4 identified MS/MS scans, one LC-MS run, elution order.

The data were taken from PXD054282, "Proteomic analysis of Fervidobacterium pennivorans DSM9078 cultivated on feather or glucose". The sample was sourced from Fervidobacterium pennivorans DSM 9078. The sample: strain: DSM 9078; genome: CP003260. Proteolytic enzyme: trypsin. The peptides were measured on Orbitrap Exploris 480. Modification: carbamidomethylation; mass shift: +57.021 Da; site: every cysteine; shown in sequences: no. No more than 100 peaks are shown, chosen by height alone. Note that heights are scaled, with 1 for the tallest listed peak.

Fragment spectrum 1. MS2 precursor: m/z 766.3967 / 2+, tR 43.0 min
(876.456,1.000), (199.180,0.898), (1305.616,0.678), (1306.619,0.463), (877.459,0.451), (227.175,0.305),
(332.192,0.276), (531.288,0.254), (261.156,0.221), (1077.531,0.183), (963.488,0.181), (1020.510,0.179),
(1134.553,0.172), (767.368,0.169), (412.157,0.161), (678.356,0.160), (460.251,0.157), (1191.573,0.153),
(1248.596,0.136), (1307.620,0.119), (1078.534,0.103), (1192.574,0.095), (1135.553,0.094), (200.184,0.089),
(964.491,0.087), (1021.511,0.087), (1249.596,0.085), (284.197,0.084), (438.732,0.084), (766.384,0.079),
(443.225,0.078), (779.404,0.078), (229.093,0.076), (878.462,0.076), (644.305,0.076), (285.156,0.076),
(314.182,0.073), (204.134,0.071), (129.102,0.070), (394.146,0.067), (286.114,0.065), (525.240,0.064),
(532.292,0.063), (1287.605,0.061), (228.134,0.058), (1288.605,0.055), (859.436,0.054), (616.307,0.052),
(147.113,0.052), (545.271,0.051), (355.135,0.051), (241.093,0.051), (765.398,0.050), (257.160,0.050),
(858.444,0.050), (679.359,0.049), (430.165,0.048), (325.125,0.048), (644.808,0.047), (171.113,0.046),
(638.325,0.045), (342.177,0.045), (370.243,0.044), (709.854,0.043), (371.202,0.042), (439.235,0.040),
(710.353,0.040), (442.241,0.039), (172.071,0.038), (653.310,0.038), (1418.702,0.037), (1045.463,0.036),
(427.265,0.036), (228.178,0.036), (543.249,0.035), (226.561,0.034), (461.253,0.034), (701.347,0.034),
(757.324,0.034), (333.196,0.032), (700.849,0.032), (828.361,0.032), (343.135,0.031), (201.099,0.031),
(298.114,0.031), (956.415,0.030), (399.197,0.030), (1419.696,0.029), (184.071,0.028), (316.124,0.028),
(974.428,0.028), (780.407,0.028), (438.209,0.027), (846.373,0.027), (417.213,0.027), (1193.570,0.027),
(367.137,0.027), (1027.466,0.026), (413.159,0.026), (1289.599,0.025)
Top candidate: ILGGGGGGSPTFAQAGGK
Confidence: almost certain
Modifications: none
Protein match: Alanine--tRNA ligase (alaS, H9U9P0)
Precursor neutral mass: 1530.779 Da
Ion assignments: 147.113 y1, 204.134 y2, 261.156 y3, 332.192 y4, 460.251 y5, 531.288 y6, 678.356 y7, 779.404 y8, 876.456 y9, 438.732 y9^2+, 963.488 y10, 1020.510 y11, 1077.531 y12, 1134.553 y13, 1191.573 y14, 1248.596 y15, 1305.616 y16, 653.310 y16^2+, 1418.702 y17, 709.854 y17^2+, 227.175 b2, 284.197 b3, 129.102 y1-H2O, 314.182 y4-H2O, 443.225 y5-NH3, 858.444 y9-H2O, 859.436 y9-NH3, 1287.605 y16-H2O, 644.305 y16-H2O^2+, 700.849 y17-H2O^2+, 701.347 y17-NH3^2+, 638.325 b9-H2O, 199.180 a2, 171.113 internal-LG, 172.071 internal-GGG, 228.134 internal-LGG, 229.093 internal-GGGG, 285.156 internal-LGGG, 417.213 internal-PTFA, 545.271 internal-PTFAQ, 616.307 internal-PTFAQA, 200.184 a2 13C, 228.178 b2 13C, 333.196 y4 13C, 439.235 y9^2+ 13C, 461.253 y5 13C, 532.292 y6 13C, 644.808 y16-H2O^2+ 13C, 679.359 y7 13C, 710.353 y17^2+ 13C, 780.407 y8 13C, 877.459 y9 13C, 878.462 y9 13C2, 964.491 y10 13C, 1021.511 y11 13C, 1078.534 y12 13C, 1135.553 y13 13C, 1192.574 y14 13C, 1193.570 y14 13C2, 1249.596 y15 13C, 1288.605 y16-H2O 13C, 1289.599 y16-H2O 13C2, 1306.619 y16 13C, 1307.620 y16 13C2, 1419.696 y17 13C

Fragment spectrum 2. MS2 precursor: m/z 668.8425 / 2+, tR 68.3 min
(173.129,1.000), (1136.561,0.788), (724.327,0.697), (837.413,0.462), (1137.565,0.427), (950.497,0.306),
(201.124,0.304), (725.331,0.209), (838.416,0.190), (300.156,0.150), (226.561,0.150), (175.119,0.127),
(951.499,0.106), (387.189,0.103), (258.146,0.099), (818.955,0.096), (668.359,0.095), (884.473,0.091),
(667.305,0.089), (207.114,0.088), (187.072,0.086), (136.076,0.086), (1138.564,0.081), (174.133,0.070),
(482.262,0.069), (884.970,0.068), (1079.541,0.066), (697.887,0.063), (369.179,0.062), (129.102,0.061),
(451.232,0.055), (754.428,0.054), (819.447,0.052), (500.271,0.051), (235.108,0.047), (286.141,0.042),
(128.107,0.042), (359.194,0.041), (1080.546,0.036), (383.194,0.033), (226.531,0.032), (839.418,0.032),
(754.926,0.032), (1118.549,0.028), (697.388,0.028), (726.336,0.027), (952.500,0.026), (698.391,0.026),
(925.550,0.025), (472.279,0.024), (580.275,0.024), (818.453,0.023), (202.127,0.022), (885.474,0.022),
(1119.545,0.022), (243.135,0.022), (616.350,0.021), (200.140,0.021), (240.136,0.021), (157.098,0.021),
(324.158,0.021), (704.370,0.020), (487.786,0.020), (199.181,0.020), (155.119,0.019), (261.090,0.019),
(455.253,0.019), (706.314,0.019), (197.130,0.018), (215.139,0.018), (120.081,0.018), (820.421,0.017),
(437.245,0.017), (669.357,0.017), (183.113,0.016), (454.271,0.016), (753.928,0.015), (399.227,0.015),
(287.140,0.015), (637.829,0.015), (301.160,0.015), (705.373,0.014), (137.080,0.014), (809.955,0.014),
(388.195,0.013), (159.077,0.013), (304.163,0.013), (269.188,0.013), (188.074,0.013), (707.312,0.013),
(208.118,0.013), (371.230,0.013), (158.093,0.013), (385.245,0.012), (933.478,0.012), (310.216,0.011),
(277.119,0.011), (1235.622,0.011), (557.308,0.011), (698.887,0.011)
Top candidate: TVGELIGSEFER
Confidence: almost certain
Modifications: none
Protein match: DNA-directed RNA polymerase subunit beta (rpoB, H9UF09)
Precursor neutral mass: 1335.670 Da
Ion assignments: 175.119 y1, 304.163 y2, 451.232 y3, 580.275 y4, 724.327 y6, 837.413 y7, 950.497 y8, 1079.541 y9, 1136.561 y10, 1235.622 y11, 201.124 b2, 258.146 b3, 387.189 b4, 500.271 b5, 158.093 y1-NH3, 706.314 y6-H2O, 933.478 y8-NH3, 1118.549 y10-H2O, 183.113 b2-H2O, 240.136 b3-H2O, 369.179 b4-H2O, 482.262 b5-H2O, 173.129 a2, 359.194 a4, 472.279 a5, 129.102 internal-VG-CO, 157.098 internal-VG, 159.077 internal-GE-CO, 187.072 internal-GE, 215.139 internal-EL-CO, 243.135 internal-EL, 277.119 internal-EF, 286.141 internal-VGE, 300.156 internal-GEL, 371.230 internal-LIGS, 399.227 internal-VGEL, 120.081 imm F, 174.133 a2 13C, 188.074 internal-GE 13C, 202.127 b2 13C, 301.160 internal-GEL 13C, 388.195 b4 13C, 707.312 y6-H2O 13C, 725.331 y6 13C, 726.336 y6 13C2, 838.416 y7 13C, 839.418 y7 13C2, 951.499 y8 13C, 952.500 y8 13C2, 1080.546 y9 13C, 1119.545 y10-H2O 13C, 1137.565 y10 13C, 1138.564 y10 13C2

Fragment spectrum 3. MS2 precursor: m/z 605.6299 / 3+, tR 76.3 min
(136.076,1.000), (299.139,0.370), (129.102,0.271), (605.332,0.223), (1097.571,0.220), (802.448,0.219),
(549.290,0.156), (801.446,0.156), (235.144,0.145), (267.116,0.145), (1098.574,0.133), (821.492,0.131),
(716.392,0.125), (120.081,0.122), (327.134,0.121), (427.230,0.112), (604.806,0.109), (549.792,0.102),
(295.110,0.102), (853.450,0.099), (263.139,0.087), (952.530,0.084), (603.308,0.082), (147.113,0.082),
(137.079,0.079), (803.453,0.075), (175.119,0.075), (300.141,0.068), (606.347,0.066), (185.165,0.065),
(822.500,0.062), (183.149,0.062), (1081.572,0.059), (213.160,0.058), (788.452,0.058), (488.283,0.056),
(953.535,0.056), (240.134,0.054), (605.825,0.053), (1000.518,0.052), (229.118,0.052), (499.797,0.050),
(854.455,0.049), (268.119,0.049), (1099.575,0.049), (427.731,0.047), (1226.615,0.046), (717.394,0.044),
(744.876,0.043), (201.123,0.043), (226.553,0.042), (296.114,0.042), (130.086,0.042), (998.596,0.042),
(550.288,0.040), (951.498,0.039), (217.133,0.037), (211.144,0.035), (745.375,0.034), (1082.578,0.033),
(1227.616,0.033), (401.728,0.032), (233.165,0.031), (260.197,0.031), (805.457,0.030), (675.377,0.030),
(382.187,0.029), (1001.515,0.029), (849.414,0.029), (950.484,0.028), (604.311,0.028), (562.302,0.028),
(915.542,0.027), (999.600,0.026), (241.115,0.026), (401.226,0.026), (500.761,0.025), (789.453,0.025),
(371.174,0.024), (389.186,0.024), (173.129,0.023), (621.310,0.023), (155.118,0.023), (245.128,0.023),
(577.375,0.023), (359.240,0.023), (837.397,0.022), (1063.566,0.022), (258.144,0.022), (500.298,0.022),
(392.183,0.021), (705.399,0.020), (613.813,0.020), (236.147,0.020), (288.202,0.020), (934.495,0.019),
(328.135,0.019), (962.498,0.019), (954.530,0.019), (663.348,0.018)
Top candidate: YYYVEPFHIDEAIR
Confidence: almost certain
Modifications: none
Protein match: Glycosyl transferase (Ferpe_1851, H9UEF8)
Precursor neutral mass: 1813.868 Da
Ion assignments: 175.119 y1, 288.202 y2, 359.240 y3, 488.283 y4, 603.308 y5, 716.392 y6, 853.450 y7, 427.230 y7^2+, 1000.518 y8, 500.761 y8^2+, 1097.571 y9, 549.290 y9^2+, 1226.615 y10, 613.813 y10^2+, 663.348 y11^2+, 744.876 y12^2+, 327.134 b2, 299.139 a2, 201.123 internal-VE-CO, 217.133 internal-PF-CO, 229.118 internal-VE, 235.144 internal-YV-CO, 245.128 internal-PF, 263.139 internal-YV, 382.187 internal-PFH, 392.183 internal-YVE, 120.081 imm F, 136.076 imm Y, 137.079 imm Y 13C, 236.147 internal-YV-CO 13C, 300.141 a2 13C, 328.135 b2 13C, 427.731 y7^2+ 13C, 549.792 y9^2+ 13C, 604.311 y5 13C, 717.394 y6 13C, 745.375 y12^2+ 13C, 854.455 y7 13C, 1001.515 y8 13C, 1098.574 y9 13C, 1099.575 y9 13C2, 1227.616 y10 13C

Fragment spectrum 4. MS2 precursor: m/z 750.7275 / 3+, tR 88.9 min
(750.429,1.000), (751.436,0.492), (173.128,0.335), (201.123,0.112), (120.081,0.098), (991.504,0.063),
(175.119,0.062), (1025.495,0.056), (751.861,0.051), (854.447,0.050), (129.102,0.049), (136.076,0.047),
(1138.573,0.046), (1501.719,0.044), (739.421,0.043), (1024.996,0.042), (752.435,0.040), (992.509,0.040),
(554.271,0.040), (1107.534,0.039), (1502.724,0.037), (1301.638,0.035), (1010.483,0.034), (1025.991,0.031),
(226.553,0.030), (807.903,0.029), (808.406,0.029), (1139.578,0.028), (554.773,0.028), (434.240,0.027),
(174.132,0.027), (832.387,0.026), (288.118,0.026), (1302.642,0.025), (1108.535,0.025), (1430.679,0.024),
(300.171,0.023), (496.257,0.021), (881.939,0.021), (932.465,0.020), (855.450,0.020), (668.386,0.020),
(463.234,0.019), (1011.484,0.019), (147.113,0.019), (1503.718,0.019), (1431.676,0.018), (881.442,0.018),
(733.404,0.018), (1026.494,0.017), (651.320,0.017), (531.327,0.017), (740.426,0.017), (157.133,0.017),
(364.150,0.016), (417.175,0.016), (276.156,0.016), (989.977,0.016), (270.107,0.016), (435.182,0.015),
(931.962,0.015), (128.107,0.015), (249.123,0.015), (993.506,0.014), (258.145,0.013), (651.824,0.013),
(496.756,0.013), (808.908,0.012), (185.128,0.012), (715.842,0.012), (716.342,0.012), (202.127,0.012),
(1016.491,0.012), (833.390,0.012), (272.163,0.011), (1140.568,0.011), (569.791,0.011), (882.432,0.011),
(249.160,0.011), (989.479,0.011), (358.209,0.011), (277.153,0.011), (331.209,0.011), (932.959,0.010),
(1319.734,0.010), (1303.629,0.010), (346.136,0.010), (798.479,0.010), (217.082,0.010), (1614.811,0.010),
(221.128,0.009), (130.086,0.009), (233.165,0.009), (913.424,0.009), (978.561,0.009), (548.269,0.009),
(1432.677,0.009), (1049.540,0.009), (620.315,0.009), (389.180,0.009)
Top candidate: GKLIVGTEPTFPPFEFVDEK
Confidence: highly likely
Modifications: none
Protein match: Amino acid ABC transporter substrate-binding protein, PAAT family (Ferpe_1208, H9UCQ3)
Precursor neutral mass: 2249.161 Da
Ion assignments: 147.113 y1, 276.156 y2, 913.424 y7, 1010.483 y8, 1107.534 y9, 554.271 y9^2+, 798.479 b8, 129.102 y1-H2O, 130.086 y1-NH3, 258.145 y2-H2O, 978.561 b10-H2O, 1319.734 b13-H2O, 120.081 imm F, 554.773 y9^2+ 13C, 1011.484 y8 13C, 1108.535 y9 13C
Likely interfering peptide: TVADTFIAEYFHDAHSLGVR (3+), giving 175.119 y1, 201.123 b2, 272.163 b3, 331.209 y3, 531.327 y5, 668.386 y6, 739.421 y7, 854.447 y8, 991.504 y9, 1138.573 y10, 1301.638 y11, 1430.679 y12, 1501.719 y13, 1614.811 y14